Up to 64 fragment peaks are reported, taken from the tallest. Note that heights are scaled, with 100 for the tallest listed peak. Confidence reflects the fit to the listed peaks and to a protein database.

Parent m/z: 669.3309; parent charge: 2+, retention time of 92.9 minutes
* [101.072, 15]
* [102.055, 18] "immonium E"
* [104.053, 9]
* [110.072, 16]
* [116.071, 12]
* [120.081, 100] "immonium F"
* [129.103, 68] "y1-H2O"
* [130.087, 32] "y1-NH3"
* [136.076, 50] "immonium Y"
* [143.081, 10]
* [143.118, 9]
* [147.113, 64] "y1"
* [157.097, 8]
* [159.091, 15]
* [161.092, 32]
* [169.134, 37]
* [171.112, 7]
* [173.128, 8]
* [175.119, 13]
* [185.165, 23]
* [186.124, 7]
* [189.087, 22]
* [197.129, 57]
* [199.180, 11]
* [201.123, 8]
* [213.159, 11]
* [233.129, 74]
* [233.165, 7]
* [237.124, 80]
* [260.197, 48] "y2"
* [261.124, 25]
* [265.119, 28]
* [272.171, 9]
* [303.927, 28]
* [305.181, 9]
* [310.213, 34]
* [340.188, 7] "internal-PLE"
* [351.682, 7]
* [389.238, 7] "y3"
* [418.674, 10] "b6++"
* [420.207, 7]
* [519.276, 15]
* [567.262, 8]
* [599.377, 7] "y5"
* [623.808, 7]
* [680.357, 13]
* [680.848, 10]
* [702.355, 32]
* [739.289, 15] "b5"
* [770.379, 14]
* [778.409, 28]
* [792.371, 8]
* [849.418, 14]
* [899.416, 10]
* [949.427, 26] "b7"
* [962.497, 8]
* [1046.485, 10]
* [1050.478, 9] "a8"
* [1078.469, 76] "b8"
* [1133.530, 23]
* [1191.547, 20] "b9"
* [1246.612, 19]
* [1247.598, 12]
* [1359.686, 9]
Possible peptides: {"C(pyrocam)YERFPLELK": "65%"}

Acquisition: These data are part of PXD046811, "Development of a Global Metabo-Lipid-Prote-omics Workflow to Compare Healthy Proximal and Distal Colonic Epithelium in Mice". Sample from Mus musculus. The sample was digested using trypsin. Note that the data were acquired on Q Exactive HF-X with HCD fragmentation.